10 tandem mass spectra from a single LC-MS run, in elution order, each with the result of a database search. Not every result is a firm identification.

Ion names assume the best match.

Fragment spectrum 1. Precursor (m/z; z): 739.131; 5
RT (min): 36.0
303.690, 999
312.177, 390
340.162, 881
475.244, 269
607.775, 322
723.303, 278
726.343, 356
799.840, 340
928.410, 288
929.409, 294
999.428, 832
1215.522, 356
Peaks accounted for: [(312.177, "y2 +HR"), (475.244, "y3 +Y"), (726.343, "y5 +NH"), (928.410, "y7 +SD"), (999.428, "y8 +A"), (607.775, "y10^2+ +SQ"), (723.303, "b6"), (340.162, "internal PQN"), (929.409, "y7 isotope")]
Proposed sequence: NIDHQDSKEVENGMPQNLDNQASQASDNHYHR (tentative, 60%)

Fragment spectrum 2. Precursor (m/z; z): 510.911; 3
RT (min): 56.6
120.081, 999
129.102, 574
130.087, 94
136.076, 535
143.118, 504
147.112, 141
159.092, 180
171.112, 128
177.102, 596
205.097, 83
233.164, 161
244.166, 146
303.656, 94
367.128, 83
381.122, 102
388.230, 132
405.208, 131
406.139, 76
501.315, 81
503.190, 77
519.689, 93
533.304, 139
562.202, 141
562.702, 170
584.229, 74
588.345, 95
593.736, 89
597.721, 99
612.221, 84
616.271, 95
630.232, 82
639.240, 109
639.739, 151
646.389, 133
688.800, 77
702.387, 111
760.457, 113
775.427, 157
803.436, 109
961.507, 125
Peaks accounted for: [(147.112, "y1 +K"), (405.208, "y4 +GNS"), (533.304, "y5 +K"), (646.389, "y6 +I"), (775.427, "y7 +E"), (961.507, "y8 +W"), (205.097, "b2 +GF"), (129.102, "y1-H2O"), (130.087, "y1-NH3"), (177.102, "a2"), (120.081, "imm F"), (136.076, "imm Y"), (159.092, "imm W")]
Proposed sequence: GFSDYWEIKGNSK (confident, 99%)
Modified residues: none; Chemical formula: C70H99N17O22; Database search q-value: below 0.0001; Order not shown by the fragments: G1-F2, S3-Y5, G10-S12
Probable co-eluting peptide: SGM(ox)NPLITNSLVNR, 3+, precursor 511.27. Ions: y3 388.230, b4 406.139, y4 501.315, b5 503.190, y5 588.345, b6 616.271, y6 702.387, y7 803.436

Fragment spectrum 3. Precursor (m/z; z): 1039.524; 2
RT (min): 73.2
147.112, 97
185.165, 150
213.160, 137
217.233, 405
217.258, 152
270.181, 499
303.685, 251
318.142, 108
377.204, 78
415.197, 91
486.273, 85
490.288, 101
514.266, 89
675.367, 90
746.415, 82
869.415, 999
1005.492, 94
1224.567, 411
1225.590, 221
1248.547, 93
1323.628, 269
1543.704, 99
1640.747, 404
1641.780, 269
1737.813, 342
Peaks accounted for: [(147.112, "y1 +K"), (377.204, "y3 +TE"), (490.288, "y4 +L"), (675.367, "y6 +GQ"), (746.415, "y7 +A"), (1224.567, "y11"), (1323.628, "y12 +V"), (1543.704, "y14 +GY"), (1737.813, "y16 +PP"), (869.415, "y16^2+"), (213.160, "b2 +LV"), (270.181, "b3 +G"), (185.165, "a2"), (318.142, "internal PGY"), (415.197, "internal PPGY"), (514.266, "internal PPGYV")]
Proposed sequence: LVGAPPGYVGYEEAGQLTEK (confident, 99%)
Modified residues: none; Chemical formula: C94H144N22O31; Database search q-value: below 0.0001; Order not shown by the fragments: L1-V2, G7-Y8, G10-E13, G15-Q16, T18-E19

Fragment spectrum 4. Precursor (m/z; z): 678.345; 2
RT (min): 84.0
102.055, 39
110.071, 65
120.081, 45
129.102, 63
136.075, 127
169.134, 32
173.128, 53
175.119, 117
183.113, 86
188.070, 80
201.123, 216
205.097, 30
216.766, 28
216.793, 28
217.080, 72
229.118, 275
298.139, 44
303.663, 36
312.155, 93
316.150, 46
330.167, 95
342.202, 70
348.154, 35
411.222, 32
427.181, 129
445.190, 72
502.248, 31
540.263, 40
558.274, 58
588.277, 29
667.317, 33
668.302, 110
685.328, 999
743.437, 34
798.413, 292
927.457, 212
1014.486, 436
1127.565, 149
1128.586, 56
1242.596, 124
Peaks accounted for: [(175.119, "y1 +R"), (588.277, "y4 +SYY"), (685.328, "y5 +P"), (798.413, "y6 +I"), (927.457, "y7 +E"), (1014.486, "y8 +S"), (1127.565, "y9 +L"), (1242.596, "y10 +D"), (229.118, "b2 +ID"), (342.202, "b3 +L"), (558.274, "b5 +SE"), (667.317, "y5-H2O"), (668.302, "y5-NH3"), (411.222, "b4-H2O"), (540.263, "b5-H2O"), (201.123, "a2"), (217.080, "internal SE"), (298.139, "internal DLS-H2O"), (312.155, "internal LSE-H2O"), (316.150, "internal DLS"), (330.167, "internal LSE"), (348.154, "internal PSY"), (445.190, "internal DLSE"), (102.055, "imm E"), (136.075, "imm Y")]
Proposed sequence: IDLSEIPSYYR (confident, 99%)
Modified residues: none; Chemical formula: C62H94N14O20; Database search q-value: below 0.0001; Order not shown by the fragments: S8-Y10

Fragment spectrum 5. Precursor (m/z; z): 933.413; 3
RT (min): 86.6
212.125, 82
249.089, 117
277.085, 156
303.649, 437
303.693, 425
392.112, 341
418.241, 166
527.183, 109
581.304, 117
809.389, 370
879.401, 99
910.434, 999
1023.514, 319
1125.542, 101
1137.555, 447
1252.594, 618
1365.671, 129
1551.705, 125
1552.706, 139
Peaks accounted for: [(418.241, "y4"), (581.304, "y5 +Y"), (809.389, "y7 +NN"), (910.434, "y8 +T"), (1023.514, "y9 +L"), (1137.555, "y10 +N"), (1252.594, "y11 +D"), (1365.671, "y12 +I"), (277.085, "b2 +M(ox)E"), (392.112, "b3 +D"), (249.089, "a2")]
Proposed sequence: M(ox)EDYTGQDYKDAIDNLTNNYGVSR (fairly confident, 90%)
Modified residues: oxidation on M1; Chemical formula: C117H176N32O46S; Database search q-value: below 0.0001; Order not shown by the fragments: M1-E2, Y4-A12, G21-R24

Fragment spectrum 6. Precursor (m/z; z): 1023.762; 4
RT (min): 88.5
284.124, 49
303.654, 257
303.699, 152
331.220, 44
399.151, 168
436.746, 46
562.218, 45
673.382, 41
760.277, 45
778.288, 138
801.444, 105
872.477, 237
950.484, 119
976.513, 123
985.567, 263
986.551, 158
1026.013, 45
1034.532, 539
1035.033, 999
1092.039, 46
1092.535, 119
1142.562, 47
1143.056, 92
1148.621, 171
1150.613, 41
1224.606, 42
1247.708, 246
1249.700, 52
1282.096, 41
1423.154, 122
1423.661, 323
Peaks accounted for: [(331.220, "y2 +RR"), (976.513, "y8"), (950.484, "y17^2+"), (1034.532, "y19^2+ +PA"), (1092.039, "y20^2+ +D"), (1142.562, "y21^2+ +T"), (1423.154, "y26^2+"), (673.382, "b7"), (801.444, "b8 +Q"), (872.477, "b9 +A"), (436.746, "b9^2+"), (985.567, "b10 +I"), (1148.621, "b11 +Y"), (1247.708, "b12 +V"), (1026.013, "y19-NH3^2+"), (284.124, "internal PAD"), (399.151, "internal PADD"), (1035.033, "y19^2+ isotope"), (1143.056, "y21^2+ isotope"), (1423.661, "y26^2+ isotope")]
Proposed sequence: KGSVTSIQAIYVPADDYTDPAPATAFAHLDSTTNLERR (fairly confident, 90%)
Modified residues: none; Chemical formula: C179H279N49O61; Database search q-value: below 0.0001; Order not shown by the fragments: K1-I7, P13-Y17, P20-A21, P22-D30, S31-E36

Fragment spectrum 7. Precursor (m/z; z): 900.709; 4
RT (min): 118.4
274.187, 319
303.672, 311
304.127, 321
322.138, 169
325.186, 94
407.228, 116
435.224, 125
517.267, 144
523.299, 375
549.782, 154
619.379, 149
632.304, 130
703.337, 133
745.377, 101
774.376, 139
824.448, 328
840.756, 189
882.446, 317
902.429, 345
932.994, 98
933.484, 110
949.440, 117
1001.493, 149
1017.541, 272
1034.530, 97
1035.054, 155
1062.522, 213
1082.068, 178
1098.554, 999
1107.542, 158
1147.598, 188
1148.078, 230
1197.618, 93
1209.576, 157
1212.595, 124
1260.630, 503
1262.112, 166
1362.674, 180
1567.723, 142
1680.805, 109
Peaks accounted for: [(523.299, "y4"), (882.446, "y7 +PFD"), (824.448, "y14^2+"), (1017.541, "y18^2+"), (1082.068, "y19^2+ +E"), (1260.630, "y22^2+ +PEM"), (840.756, "y22^3+"), (1362.674, "y24^2+ +GF"), (322.138, "b3 +YSA"), (435.224, "b4 +I"), (304.127, "b3-H2O"), (407.228, "a4"), (325.186, "internal NLP")]
Proposed sequence: YSAILGSAIGFPEMEGLTDTRPLANLPFDGKYR (fairly confident, 90%)
Modified residues: none; Chemical formula: C163H251N41O49S; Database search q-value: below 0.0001; Order not shown by the fragments: Y1-A3, L5-I9, G10-F11, P12-M14, G16-D19, T20-L26, P27-D29, G30-R33

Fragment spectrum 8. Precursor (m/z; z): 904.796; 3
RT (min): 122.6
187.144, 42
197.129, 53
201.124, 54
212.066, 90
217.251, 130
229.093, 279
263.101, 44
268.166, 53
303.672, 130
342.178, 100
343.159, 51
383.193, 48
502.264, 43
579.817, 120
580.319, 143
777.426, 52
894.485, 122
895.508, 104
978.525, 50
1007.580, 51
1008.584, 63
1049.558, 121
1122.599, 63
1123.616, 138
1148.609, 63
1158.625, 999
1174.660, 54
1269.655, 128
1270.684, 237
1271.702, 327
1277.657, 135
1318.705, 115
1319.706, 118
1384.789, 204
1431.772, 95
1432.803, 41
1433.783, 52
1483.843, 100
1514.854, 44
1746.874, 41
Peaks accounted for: [(502.264, "y4"), (777.426, "y6 +FK"), (1158.625, "y10"), (579.817, "y10^2+"), (1271.702, "y11 +I"), (1384.789, "y12 +I"), (1483.843, "y13 +V"), (1269.655, "b24^2+"), (268.166, "b3-H2O"), (263.101, "internal FD"), (343.159, "internal LGGD"), (580.319, "y10^2+ isotope")]
Proposed sequence: ATLGGDMSFDSFVIIPANVFKTPER (fairly confident, 90%)
Modified residues: none; Chemical formula: C123H190N30O37S; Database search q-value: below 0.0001; Order not shown by the fragments: A1-F12, P16-V19, F20-K21, T22-E24

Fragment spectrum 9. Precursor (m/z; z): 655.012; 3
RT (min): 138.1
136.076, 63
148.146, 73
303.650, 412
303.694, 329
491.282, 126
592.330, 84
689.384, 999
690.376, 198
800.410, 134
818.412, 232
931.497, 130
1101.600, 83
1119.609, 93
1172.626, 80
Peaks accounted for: [(491.282, "y5"), (592.330, "y6 +T"), (689.384, "y7 +P"), (818.412, "y8 +E"), (931.497, "y9 +L"), (1101.600, "y11 +GL"), (1172.626, "y12 +A"), (800.410, "y8-H2O")]
Proposed sequence: STLMNMLAGLLEPTSGSIK (fairly confident, 90%)
Modified residues: none; Chemical formula: C84H147N21O28S2; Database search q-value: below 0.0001; Order not shown by the fragments: S1-L7, G9-L10, S15-K19

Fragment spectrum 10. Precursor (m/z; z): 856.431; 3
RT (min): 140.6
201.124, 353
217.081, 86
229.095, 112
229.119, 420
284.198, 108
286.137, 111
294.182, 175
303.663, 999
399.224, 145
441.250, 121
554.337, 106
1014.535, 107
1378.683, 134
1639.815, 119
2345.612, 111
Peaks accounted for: [(294.182, "y2 +FK"), (441.250, "y3 +F"), (554.337, "y4 +L"), (1014.535, "y8"), (284.198, "b3 +GIL"), (399.224, "b4 +D")]
Proposed sequence: GILDLSESNPYHNLSIMELFFK (fairly confident, 90%)
Modified residues: none; Chemical formula: C118H179N27O35S; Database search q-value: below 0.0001; Order not shown by the fragments: G1-L3, L5-L14, S15-E18, F21-K22

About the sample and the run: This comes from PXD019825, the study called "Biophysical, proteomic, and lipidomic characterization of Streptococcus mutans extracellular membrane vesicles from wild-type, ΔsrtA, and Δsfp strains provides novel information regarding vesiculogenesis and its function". The sample derives from Streptococcus mutans serotype C. Conditions of this sample: material: cytoplasmic membrane; medium: Terleckyj defined medium; genotype: wild type. The protease used was trypsin. For these measurements the instrument was Q Exactive HF.